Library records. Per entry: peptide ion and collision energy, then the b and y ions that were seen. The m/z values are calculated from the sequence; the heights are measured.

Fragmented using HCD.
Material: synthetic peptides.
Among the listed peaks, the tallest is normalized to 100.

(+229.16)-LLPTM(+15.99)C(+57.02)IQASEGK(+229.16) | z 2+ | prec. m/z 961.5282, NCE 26
m/z 343.254: 37 [b1]
m/z 376.276: 11 [y1]
m/z 433.297: 16 [y2]
m/z 456.338: 100 [b2]
m/z 562.340: 5 [y3]
m/z 649.372: 11 [y4]
m/z 720.409: 11 [y5]
m/z 733.863: 16 [y11(2+)]
m/z 790.405: 16 [y12(2+)]
m/z 848.468: 11 [y6]
m/z 1121.582: 5 [y8]
m/z 1466.718: 37 [y11]
m/z 1579.802: 5 [y12]

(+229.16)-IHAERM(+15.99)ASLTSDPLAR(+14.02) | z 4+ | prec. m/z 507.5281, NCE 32
m/z 189.135: 16 [y1]
m/z 235.658: 57 [y4(2+)]
m/z 260.172: 15 [y2]
m/z 293.171: 5 [y5(2+)]
m/z 343.254: 3 [b1]
m/z 373.256: 25 [y3]
m/z 381.204: 34 [b8(3+)]
m/z 418.899: 4 [b9(3+)]
m/z 452.582: 5 [b10(3+)]
m/z 470.309: 100 [y4]
m/z 527.787: 7 [b7(2+)]
m/z 571.303: 42 [b8(2+)]
m/z 585.336: 17 [y5]
m/z 627.845: 46 [b9(2+)]
m/z 672.367: 21 [y6]
m/z 678.369: 14 [b10(2+)]
m/z 721.885: 5 [b11(2+)]
m/z 773.415: 7 [y7]
m/z 779.398: 32 [b12(2+)]

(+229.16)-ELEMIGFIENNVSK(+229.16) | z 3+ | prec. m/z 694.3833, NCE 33
m/z 376.276: 22 [y1]
m/z 463.308: 100 [y2]
m/z 472.297: 2 [b2]
m/z 562.376: 25 [y3]
m/z 601.339: 19 [b3]
m/z 676.419: 15 [y4]
m/z 732.380: 35 [b4]
m/z 790.462: 18 [y5]
m/z 845.464: 21 [b5]
m/z 902.485: 72 [b6]
m/z 919.505: 13 [y6]
m/z 1049.554: 47 [b7]
m/z 1162.638: 9 [b8]

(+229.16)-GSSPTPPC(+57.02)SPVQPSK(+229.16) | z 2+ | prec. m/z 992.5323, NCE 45
m/z 287.192: 30 [b1]
m/z 374.224: 57 [b2]
m/z 376.276: 42 [y1]
m/z 461.256: 88 [b3]
m/z 463.308: 21 [y2]
m/z 560.361: 100 [y3]
m/z 659.356: 49 [b5]
m/z 663.358: 1 [y10(2+)]
m/z 688.419: 10 [y4]
m/z 756.409: 2 [b6]
m/z 787.488: 2 [y5]
m/z 884.540: 11 [y6]
m/z 971.572: 3 [y7]
m/z 1013.492: 3 [b8]
m/z 1100.524: 3 [b9]
m/z 1228.656: 2 [y9]
m/z 1325.708: 1 [y10]

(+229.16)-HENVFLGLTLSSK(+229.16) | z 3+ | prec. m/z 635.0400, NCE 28
m/z 305.661: 7 [b3(2+)]
m/z 332.216: 1 [y4(2+)]
m/z 355.195: 29 [b4(2+)]
m/z 367.229: 6 [b1]
m/z 376.276: 25 [y1]
m/z 382.739: 2 [y5(2+)]
m/z 428.729: 35 [b5(2+)]
m/z 463.308: 43 [y2]
m/z 485.271: 26 [b6(2+)]
m/z 496.272: 1 [b2]
m/z 513.782: 82 [b7(2+)]
m/z 550.340: 100 [y3]
m/z 570.324: 15 [b8(2+)]
m/z 597.868: 3 [y9(2+)]
m/z 610.315: 3 [b3]
m/z 620.848: 28 [b9(2+)]
m/z 663.424: 37 [y4]
m/z 677.390: 2 [b10(2+)]
m/z 709.383: 13 [b4]
m/z 720.906: 3 [b11(2+)]
m/z 764.472: 25 [y5]
m/z 856.451: 14 [b5]
m/z 877.556: 3 [y6]
m/z 934.577: 7 [y7]
m/z 969.536: 8 [b6]
m/z 1026.557: 10 [b7]
m/z 1047.661: 1 [y8]
m/z 1139.641: 4 [b8]

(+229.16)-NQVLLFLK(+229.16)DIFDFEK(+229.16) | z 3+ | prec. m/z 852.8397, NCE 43
m/z 344.213: 58 [b1]
m/z 376.276: 62 [y1]
m/z 472.272: 100 [b2]
m/z 505.318: 22 [y2]
m/z 571.340: 83 [b3]
m/z 652.387: 58 [y3]
m/z 684.424: 79 [b4]
m/z 707.963: 10 [b8(2+)]
m/z 765.476: 34 [b9(2+)]
m/z 767.414: 21 [y4]
m/z 797.508: 48 [b5]
m/z 914.482: 18 [y5]
m/z 944.577: 21 [b6]
m/z 953.066: 9 [b12(2+)]
m/z 1027.566: 14 [y6]
m/z 1057.661: 8 [b7]
m/z 1142.593: 8 [y7]

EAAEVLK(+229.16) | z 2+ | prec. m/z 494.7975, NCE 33
m/z 201.087: 39 [b2]
m/z 272.124: 15 [b3]
m/z 376.276: 85 [y1]
m/z 401.167: 10 [b4]
m/z 489.360: 100 [y2]
m/z 588.428: 43 [y3]
m/z 717.471: 19 [y4]
m/z 788.508: 13 [y5]

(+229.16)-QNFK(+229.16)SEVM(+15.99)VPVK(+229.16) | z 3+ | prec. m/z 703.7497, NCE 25
m/z 286.702: 6 [y3(2+)]
m/z 358.229: 8 [b1]
m/z 376.276: 14 [y1]
m/z 472.272: 3 [b2]
m/z 475.344: 4 [y2]
m/z 488.803: 10 [b4(2+)]
m/z 532.319: 6 [b5(2+)]
m/z 572.397: 100 [y3]
m/z 596.840: 38 [b6(2+)]
m/z 646.374: 35 [b7(2+)]
m/z 671.465: 15 [y4]
m/z 719.892: 44 [b8(2+)]
m/z 745.954: 4 [y9(2+)]
m/z 769.426: 95 [b9(2+)]
m/z 818.501: 12 [y5]
m/z 867.487: 7 [b11(2+)]
m/z 876.510: 12 [y11(2+)]
m/z 917.569: 9 [y6]
m/z 1192.673: 3 [b6]
m/z 1291.741: 3 [b7]

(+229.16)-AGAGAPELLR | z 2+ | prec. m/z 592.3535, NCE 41
m/z 175.119: 95 [y1]
m/z 288.203: 8 [y2]
m/z 301.207: 23 [b1]
m/z 358.229: 15 [b2]
m/z 401.287: 41 [y3]
m/z 429.266: 16 [b3]
m/z 486.287: 37 [b4]
m/z 530.330: 4 [y4]
m/z 557.324: 100 [b5]
m/z 627.382: 14 [y5]
m/z 654.377: 3 [b6]
m/z 698.420: 4 [y6]
m/z 755.441: 25 [y7]
m/z 783.420: 67 [b7]
m/z 826.478: 5 [y8]
m/z 883.500: 23 [y9]
m/z 896.504: 16 [b8]

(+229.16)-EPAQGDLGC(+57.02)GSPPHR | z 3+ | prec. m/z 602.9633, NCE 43
m/z 175.119: 47 [y1]
m/z 205.119: 4 [y3(2+)]
m/z 253.645: 17 [y4(2+)]
m/z 297.161: 7 [y5(2+)]
m/z 312.178: 9 [y2]
m/z 359.213: 100 [b1]
m/z 405.687: 3 [y7(2+)]
m/z 409.231: 37 [y3]
m/z 456.266: 38 [b2]
m/z 506.283: 75 [y4]
m/z 527.303: 98 [b3]
m/z 593.315: 17 [y5]
m/z 650.337: 53 [y6]
m/z 655.361: 24 [b4]
m/z 712.383: 9 [b5]
m/z 810.368: 32 [y7]
m/z 827.410: 97 [b6]
m/z 867.389: 50 [y8]
m/z 940.494: 5 [b7]
m/z 980.473: 7 [y9]
m/z 997.515: 5 [b8]
m/z 1095.500: 1 [y10]
m/z 1152.521: 3 [y11]

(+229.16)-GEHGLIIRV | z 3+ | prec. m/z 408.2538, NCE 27
m/z 118.086: 1 [y1]
m/z 250.681: 1 [y4(2+)]
m/z 274.187: 5 [y2]
m/z 277.150: 93 [b3(2+)]
m/z 287.192: 4 [b1]
m/z 305.661: 100 [b4(2+)]
m/z 362.203: 27 [b5(2+)]
m/z 387.271: 33 [y3]
m/z 404.264: 5 [y7(2+)]
m/z 416.234: 86 [b2]
m/z 418.745: 7 [b6(2+)]
m/z 500.355: 63 [y4]
m/z 553.293: 10 [b3]
m/z 610.315: 16 [b4]
m/z 613.440: 25 [y5]
m/z 670.461: 51 [y6]
m/z 723.399: 3 [b5]